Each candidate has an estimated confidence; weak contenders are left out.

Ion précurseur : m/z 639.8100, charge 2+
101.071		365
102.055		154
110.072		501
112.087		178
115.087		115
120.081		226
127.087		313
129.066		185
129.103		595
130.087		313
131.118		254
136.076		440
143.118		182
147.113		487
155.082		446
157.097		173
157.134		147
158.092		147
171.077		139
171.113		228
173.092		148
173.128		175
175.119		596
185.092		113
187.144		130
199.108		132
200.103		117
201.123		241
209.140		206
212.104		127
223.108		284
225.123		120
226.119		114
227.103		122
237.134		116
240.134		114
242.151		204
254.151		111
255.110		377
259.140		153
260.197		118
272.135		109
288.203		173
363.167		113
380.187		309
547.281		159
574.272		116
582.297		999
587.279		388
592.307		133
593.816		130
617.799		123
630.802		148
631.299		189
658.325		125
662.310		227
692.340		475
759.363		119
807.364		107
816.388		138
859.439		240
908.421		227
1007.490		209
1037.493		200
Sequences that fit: not identified

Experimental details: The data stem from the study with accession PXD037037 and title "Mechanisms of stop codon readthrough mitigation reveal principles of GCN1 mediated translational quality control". The study's record names Caenorhabditis elegans and Homo sapiens. Proteins were proteolysed with trypsin. Mass spectrometer: Q Exactive HF. Fragmentation method: HCD.